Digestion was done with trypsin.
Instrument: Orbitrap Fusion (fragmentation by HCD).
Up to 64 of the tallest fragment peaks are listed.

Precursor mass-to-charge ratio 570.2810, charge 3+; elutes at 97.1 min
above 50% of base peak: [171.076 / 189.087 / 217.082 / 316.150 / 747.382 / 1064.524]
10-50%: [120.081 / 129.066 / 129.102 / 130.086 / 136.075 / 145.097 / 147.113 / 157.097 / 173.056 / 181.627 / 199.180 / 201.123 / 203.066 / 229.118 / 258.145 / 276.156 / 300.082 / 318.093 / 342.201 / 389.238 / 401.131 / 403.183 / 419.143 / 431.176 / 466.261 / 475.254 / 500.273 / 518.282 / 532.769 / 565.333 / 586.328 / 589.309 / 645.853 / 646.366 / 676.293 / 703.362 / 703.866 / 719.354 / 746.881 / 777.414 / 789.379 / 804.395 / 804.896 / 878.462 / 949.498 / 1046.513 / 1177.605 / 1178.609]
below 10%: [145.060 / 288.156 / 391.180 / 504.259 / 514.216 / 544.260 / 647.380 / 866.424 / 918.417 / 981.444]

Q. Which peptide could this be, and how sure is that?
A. TDSDIIDATMKELEK
Chance of being right: 99%

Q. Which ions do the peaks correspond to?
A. 147.113: y1, 276.156: y2, 389.238: y3, 518.282: y4, 646.366: y5, 777.414: y6, 878.462: y7, 949.498: y8, 475.254: y8++, 1064.524: y9, 532.769: y9++, 1177.605: y10, 589.309: y10++, 645.853: y11++, 703.362: y12++, 746.881: y13++, 804.395: y14++, 217.082: b2, 419.143: b4, 129.102: y1-H2O, 130.086: y1-NH3, 258.145: y2-H2O, 500.273: y4-H2O, 1046.513: y9-H2O, 401.131: b4-H2O, 514.216: b5-H2O, 189.087: a2, 201.123: int. DI-CO, 203.066: int. DS, 229.118: int. DI, 300.082: int. DSD-H2O, 316.150: int. SDI, 318.093: int. DSD, 342.201: int. DII, 431.176: int. DSDI, 703.866: y12++ isotope, 804.896: y14++ isotope, 1178.609: y10 isotope

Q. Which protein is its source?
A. 15-cis-phytoene desaturase, chloroplastic/chromoplastic (PDS, Q07356), residues 452 to 466; the same sequence is also encoded elsewhere (other genes: 2).

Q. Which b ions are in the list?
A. b2 and b4.

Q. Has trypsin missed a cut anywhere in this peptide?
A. Missed cleavages: 1; C-terminal to K11.